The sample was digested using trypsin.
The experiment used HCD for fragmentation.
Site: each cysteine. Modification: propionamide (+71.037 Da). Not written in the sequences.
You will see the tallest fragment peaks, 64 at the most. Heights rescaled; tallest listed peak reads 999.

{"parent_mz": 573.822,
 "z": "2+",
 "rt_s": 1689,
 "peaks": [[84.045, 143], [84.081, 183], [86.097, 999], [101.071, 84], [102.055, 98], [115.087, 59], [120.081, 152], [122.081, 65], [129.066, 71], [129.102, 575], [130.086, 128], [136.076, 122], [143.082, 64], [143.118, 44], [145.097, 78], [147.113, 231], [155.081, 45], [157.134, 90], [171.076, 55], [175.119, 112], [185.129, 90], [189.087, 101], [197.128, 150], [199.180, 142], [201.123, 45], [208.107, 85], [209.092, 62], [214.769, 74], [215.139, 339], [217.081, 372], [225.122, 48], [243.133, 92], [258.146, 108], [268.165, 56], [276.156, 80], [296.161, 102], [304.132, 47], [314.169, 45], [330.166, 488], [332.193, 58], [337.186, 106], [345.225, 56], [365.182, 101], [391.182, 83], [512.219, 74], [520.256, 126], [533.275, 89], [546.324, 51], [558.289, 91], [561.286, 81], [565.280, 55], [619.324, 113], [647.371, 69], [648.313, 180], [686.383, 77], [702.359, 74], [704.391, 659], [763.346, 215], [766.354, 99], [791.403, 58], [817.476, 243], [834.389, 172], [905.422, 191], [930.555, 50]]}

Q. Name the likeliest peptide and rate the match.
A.
1. TDLIGTGDKVK (0.99)

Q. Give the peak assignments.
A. 147.113 [y1 +K], 546.324 [y5], 647.371 [y6 +T], 704.391 [y7 +G], 817.476 [y8 +I], 930.555 [y9 +L], 217.081 [b2 +TD], 330.166 [b3 +L], 129.102 [y1-H2O], 130.086 [y1-NH3], 686.383 [y7-H2O], 189.087 [a2], 84.081 [immonium K-NH3], 86.097 [immonium L/I]

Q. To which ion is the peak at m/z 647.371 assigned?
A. Peak at m/z 647.371, assigned y6: the last 6 residues (TGDKVK), charge 1+.

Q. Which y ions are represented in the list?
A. y1, y5, y6, y7, y8 and y9.